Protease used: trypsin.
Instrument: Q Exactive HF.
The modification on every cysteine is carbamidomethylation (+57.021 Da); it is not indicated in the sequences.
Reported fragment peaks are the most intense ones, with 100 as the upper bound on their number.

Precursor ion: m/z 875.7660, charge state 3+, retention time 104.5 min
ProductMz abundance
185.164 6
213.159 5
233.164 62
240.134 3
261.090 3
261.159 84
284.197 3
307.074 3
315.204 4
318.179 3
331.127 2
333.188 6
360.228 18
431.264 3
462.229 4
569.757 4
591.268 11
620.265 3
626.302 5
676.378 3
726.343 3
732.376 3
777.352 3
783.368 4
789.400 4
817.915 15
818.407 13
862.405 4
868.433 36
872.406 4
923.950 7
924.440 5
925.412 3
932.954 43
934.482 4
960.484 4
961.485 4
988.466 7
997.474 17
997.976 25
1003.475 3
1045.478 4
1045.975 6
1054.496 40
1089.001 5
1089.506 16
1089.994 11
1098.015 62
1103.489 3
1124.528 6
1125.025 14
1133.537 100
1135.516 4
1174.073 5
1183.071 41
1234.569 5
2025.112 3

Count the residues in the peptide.
23 residues long.

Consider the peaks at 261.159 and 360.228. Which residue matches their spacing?
They sit 99.069 apart, and that matches valine (V) (residue mass 99.068).

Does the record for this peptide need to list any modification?
No.

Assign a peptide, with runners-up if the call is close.
#1 FLVASNEETGNLVLFERDEETGR - secure, 99%

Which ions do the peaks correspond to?
333.188,y3 +TGR
462.229,y4 +E
591.268,y5 +E
862.405,y7 +RD
569.757,y9(2+) +FE
626.302,y10(2+) +L
732.376,y12(2+) +LV
789.400,y13(2+) +N
817.915,y14(2+) +G
868.433,y15(2+) +T
932.954,y16(2+) +E
997.474,y17(2+) +E
1054.496,y18(2+) +N
1098.015,y19(2+) +S
1133.537,y20(2+) +A
1183.071,y21(2+) +V
261.159,b2 +FL
360.228,b3 +V
431.264,b4 +A
960.484,b17(2+)
1234.569,y10-17
923.950,y16-18(2+)
924.440,y16-17(2+)
988.466,y17-18(2+)
1045.478,y18-18(2+)
1045.975,y18-17(2+)
1089.001,y19-18(2+)
1089.506,y19-17(2+)
1124.528,y20-18(2+)
1125.025,y20-17(2+)
1174.073,y21-18(2+)
872.406,b8-18
233.164,a2
185.164,int(LV-28)
213.159,int(LV)
284.197,int(LVA)
331.127,int(SNE)
997.976,y17(2+) 13C

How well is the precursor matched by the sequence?
That is an error of +1.7 ppm, since the calculated m/z is 875.7646.

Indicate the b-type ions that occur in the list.
b2, b3, b4 and b17.

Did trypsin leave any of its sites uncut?
Cleavage did not occur after R17; the total is 1.